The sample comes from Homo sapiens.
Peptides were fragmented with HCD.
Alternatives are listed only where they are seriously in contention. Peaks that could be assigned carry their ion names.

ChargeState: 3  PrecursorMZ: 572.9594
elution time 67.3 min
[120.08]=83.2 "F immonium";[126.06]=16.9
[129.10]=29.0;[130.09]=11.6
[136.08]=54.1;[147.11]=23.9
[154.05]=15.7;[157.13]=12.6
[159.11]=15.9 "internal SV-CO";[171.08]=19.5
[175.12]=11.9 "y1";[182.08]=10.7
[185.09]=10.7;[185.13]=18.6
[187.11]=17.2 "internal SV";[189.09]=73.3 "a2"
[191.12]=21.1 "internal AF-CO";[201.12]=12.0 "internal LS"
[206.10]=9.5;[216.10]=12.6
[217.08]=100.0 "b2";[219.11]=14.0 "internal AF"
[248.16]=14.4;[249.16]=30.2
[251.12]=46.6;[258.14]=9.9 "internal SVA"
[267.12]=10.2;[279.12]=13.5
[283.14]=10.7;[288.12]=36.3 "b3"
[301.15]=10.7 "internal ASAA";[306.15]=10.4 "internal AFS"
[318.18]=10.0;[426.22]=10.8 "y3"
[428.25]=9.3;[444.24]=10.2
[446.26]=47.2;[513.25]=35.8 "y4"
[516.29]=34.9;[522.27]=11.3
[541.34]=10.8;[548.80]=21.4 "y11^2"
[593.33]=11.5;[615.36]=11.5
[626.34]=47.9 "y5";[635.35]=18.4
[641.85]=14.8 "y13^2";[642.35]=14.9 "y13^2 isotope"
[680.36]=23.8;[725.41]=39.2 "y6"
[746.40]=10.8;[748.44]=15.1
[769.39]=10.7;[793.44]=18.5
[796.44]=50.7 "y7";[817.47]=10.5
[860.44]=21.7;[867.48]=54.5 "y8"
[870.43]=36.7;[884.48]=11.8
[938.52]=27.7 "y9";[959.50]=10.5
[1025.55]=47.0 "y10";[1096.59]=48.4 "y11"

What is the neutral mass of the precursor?
A neutral mass of 1715.856 Da follows from (m/z − 1.00728) × 3.

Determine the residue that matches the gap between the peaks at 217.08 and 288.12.
Here the gap is 71.04, a match for alanine (A) with its residue mass of 71.04.

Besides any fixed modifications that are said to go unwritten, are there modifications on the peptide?
No modifications to list.

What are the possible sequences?
SEAFSVASAAAVLSHNR - very high

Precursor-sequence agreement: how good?
The m/z should be 572.9603 in theory, so the error is -1.6 ppm.

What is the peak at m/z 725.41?
The ion y6 gives the peak at m/z 725.41; it corresponds to the last 6 residues (VLSHNR), charge 1+.